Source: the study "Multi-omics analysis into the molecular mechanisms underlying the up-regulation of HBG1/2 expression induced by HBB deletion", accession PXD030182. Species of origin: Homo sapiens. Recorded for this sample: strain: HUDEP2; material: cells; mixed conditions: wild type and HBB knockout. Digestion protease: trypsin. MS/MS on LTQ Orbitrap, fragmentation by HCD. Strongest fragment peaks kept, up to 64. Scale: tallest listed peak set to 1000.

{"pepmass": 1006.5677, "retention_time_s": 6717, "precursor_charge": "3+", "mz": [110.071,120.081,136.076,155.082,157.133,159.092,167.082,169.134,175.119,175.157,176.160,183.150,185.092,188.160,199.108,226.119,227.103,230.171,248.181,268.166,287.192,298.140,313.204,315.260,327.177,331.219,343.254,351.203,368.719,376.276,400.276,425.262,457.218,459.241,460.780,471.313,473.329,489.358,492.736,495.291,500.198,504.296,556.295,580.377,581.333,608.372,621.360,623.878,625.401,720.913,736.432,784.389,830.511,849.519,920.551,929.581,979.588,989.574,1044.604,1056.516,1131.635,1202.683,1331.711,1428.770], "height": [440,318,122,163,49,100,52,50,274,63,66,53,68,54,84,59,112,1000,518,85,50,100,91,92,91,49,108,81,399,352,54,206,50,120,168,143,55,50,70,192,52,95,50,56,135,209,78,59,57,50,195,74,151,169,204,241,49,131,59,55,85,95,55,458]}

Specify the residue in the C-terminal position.
Arginine [R].

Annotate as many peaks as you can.
* 175.12 = y1
* 830.51 = y8
* 929.58 = y9
* 1044.60 = y10
* 1131.64 = y11
* 1202.68 = y12
* 1331.71 = y13
* 1428.77 = y14
* 287.19 = b1
* 400.28 = b2
* 471.31 = b3
* 608.37 = b4
* 736.43 = b5
* 368.72 = b5^2
* 849.52 = b6
* 425.26 = b6^2
* 920.55 = b7
* 460.78 = b7^2
* 504.30 = b8^2
* 581.33 = b10^2
* 989.57 = b8-H2O
* 495.29 = b8-H2O^2
* 580.38 = a4
* 155.08 = internal PG
* 167.08 = internal SP-H2O
* 185.09 = internal SP
* 199.11 = internal PE-CO
* 227.10 = internal PE
* 268.17 = internal PGL
* 298.14 = internal PEA
* 500.20 = internal PEASD
* 110.07 = imm H
* 230.17 = cleaved tag

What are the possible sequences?
(+229.16)-GLAHQLASPGLTTLPEASDVGSITLALR, probability 0.99

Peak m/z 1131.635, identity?
Assignment for m/z 1131.635: y11, i.e. the last 11 residues (SDVGSITLALR), charge 1+.

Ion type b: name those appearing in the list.
b1, b2, b3, b4, b5, b6, b7, b8 and b10.

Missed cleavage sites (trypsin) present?
No missed cleavages.